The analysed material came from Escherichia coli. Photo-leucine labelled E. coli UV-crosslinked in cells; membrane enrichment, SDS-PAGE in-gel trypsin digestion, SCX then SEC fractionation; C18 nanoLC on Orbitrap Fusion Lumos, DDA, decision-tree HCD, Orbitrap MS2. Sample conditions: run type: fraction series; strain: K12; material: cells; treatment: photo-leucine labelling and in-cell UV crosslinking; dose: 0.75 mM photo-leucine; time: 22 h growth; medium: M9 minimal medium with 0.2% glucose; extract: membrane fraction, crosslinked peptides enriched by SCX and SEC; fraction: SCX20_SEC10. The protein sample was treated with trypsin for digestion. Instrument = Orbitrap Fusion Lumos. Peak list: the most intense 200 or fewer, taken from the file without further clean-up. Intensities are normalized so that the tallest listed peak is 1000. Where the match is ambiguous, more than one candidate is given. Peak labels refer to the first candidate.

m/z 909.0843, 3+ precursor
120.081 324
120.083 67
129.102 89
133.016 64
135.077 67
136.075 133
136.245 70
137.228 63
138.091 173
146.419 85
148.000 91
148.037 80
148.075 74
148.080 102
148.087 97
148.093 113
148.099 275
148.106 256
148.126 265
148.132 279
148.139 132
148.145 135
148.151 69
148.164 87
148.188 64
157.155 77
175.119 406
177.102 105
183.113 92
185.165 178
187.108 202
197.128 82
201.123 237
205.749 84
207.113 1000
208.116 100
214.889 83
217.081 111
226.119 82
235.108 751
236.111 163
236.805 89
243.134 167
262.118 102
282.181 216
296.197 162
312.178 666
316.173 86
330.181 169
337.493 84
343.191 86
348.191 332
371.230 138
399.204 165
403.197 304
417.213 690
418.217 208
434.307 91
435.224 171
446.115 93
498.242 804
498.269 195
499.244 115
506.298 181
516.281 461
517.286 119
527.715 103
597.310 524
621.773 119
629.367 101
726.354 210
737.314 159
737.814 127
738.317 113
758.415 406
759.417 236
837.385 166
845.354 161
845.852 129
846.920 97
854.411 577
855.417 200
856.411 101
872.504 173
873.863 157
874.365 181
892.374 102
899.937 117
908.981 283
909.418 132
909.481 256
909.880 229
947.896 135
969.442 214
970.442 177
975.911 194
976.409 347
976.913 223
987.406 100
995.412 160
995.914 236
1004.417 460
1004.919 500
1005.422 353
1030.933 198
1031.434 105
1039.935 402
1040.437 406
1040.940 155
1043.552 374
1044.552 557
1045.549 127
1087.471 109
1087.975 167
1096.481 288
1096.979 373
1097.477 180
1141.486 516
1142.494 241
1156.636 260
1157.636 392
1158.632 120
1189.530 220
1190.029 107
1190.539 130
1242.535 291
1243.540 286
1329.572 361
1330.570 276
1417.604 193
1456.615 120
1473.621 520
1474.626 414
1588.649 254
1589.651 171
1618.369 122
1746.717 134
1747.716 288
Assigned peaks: 175.119 [y1 +R], 312.178 [y2 +H], 498.242 [y4 +GE], 597.310 [y5 +V], 726.354 [y6 +E], 854.411 [y7 +Q], 969.442 [y8 +D], 1141.486 [y10 +GD], 1242.535 [y11 +T], 621.773 [y11^2], 1329.572 [y12 +S], 1473.621 [y14 +GS], 737.314 [y14^2], 1588.649 [y15 +D], 845.354 [y16^2 +T], 1746.717 [y17 +G], 873.863 [y17^2], 975.911 [y19^2 +GF], 1004.417 [y20^2 +G], 1039.935 [y21^2 +A], 1096.481 [y22^2 +I], 1189.530 [y24^2 +SV], 235.108 [b2 +SF], 348.191 [b3 +I], 435.224 [b4 +S], 148.080 [y2-17^2], 837.385 [y7-17], 995.412 [y20-18^2], 1030.933 [y21-18^2], 1087.471 [y22-18^2], 1087.975 [y22-17^2], 330.181 [b3-18], 417.213 [b4-18], 516.281 [b5-18], 629.367 [b6-18], 207.113 [a2], 183.113 [int. IS-18], 187.108 [int. SV], 201.123 [int. IS], 217.081 [int. TD], 262.118 [int. GGF], 371.230 [int. SVIA], 120.081 [imm. F], 208.116 [a2 13C], 236.111 [b2 13C], 418.217 [b4-18 13C], 499.244 [y4 13C], 517.286 [b5-18 13C], 737.814 [y14^2 13C], 738.317 [y14^2 13C2], 845.852 [y16^2 13C], 855.417 [y7 13C], 874.365 [y17^2 13C], 970.442 [y8 13C], 976.409 [y19^2 13C], 976.913 [y19^2 13C2], 995.914 [y20-18^2 13C], 1004.919 [y20^2 13C], 1005.422 [y20^2 13C2], 1031.434 [y21-18^2 13C], 1040.437 [y21^2 13C], 1040.940 [y21^2 13C2], 1096.979 [y22^2 13C], 1097.477 [y22^2 13C2], 1142.494 [y10 13C], 1190.029 [y24^2 13C], 1190.539 [y24^2 13C2], 1243.540 [y11 13C], 1330.570 [y12 13C], 1474.626 [y14 13C], 1589.651 [y15 13C]
Peptide call: SFISVIAGGFGTDGSSTGDDQEVGEHR
Confidence: confident, 99%
Competing matches: none close
Molecular formula: C114H173N33O45; Precursor mass error: +1.7 ppm; Intensity explained: 65%; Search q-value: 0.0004; Measured neutral mass: 2724.231 Da; Stretches of unproven order: S1-F2, G9-F10, G14-S15, G18-D19, G24-E25